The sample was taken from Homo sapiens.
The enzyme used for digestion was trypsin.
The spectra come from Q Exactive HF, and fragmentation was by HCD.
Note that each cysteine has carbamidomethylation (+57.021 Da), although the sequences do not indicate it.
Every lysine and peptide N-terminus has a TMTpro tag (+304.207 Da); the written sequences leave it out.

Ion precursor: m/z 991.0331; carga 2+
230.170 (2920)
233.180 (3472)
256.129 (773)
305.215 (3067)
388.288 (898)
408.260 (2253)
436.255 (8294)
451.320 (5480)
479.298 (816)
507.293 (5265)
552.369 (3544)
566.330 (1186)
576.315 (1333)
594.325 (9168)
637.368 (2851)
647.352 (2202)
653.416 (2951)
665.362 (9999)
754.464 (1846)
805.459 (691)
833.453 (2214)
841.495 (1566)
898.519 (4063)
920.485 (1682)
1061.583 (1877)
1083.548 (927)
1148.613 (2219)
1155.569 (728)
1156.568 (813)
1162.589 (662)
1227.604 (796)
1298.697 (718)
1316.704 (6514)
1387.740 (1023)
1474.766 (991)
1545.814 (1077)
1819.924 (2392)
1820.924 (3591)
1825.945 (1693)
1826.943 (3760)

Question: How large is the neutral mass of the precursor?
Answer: It is 1980.052 Da, since (m/z − 1.00728) × 2 gives that value.

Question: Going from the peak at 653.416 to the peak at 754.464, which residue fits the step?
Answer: The distance between the peaks is 101.048, which fits the residue mass of threonine (T), 101.048.

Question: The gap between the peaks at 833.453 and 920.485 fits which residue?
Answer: Difference 87.032, in line with serine (S) (residue mass 87.032).

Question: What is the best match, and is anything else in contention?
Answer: MASAPASYGSTTTK, probability 99%

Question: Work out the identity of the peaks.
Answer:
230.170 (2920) unassigned
233.180 (3472) unassigned
256.129 (773) int. SAP
305.215 (3067) tag ion
388.288 (898) unassigned
408.260 (2253) a1
436.255 (8294) b1
451.320 (5480) y1
479.298 (816) a2
507.293 (5265) b2
552.369 (3544) y2
566.330 (1186) a3
576.315 (1333) b3-H2O
594.325 (9168) b3
637.368 (2851) a4
647.352 (2202) b4-H2O
653.416 (2951) y3
665.362 (9999) b4
754.464 (1846) y4
805.459 (691) a6
833.453 (2214) b6
841.495 (1566) y5
898.519 (4063) y6
920.485 (1682) b7
1061.583 (1877) y7
1083.548 (927) b8
1148.613 (2219) y8
1155.569 (728) unassigned
1156.568 (813) unassigned
1162.589 (662) unassigned
1227.604 (796) b10
1298.697 (718) y10-H2O
1316.704 (6514) y10
1387.740 (1023) y11
1474.766 (991) y12
1545.814 (1077) y13
1819.924 (2392) unassigned
1820.924 (3591) unassigned
1825.945 (1693) unassigned
1826.943 (3760) unassigned

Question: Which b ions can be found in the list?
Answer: b1, b2, b3, b4, b6, b7, b8 and b10.